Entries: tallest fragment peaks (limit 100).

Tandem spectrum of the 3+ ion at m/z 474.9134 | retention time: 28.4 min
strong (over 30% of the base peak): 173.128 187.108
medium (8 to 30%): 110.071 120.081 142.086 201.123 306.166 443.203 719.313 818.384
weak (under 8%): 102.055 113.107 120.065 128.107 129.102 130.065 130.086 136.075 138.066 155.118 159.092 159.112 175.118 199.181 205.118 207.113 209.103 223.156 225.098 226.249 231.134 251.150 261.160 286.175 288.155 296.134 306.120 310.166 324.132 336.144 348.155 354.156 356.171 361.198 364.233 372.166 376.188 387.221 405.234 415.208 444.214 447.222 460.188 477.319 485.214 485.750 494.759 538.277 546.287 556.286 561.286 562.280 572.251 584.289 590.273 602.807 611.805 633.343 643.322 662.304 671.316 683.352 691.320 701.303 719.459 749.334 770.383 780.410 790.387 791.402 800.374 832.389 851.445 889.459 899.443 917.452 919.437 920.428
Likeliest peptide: SLFSHAFEVVK[Carboxymethyl]T 0.75; else anything else 0.25
Precursor neutral mass: 1421.718 Da
Identified fragments: y1-18 102.055, imm(H) 110.071, y1 120.065, imm(F) 120.081, a2 173.128, b2 201.123, int. HA 209.103, int. SH 225.098, int. LF 261.160, int. VK[Carboxymethyl] 286.175, y2-18 288.155, int. SHA 296.134, y2 306.166, int. AFE 348.155, int. FSH-18 354.156, int. HAF 356.171, int. FSH 372.166, int. FEV 376.188, y3-18 387.221, y3 405.234, int. FSHA 443.203, int. AFEV 447.222, int. HAFE 485.214, y8-18^2 485.750, y8^2 494.759, y9^2 538.277, y10-18^2 602.807, y10^2 611.805, y5 633.343, b6 643.322, y6 780.410, b7 790.387, y7 851.445, b8 919.437

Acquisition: The sample was digested using trypsin. Analysis was carried out on Orbitrap Exploris 480.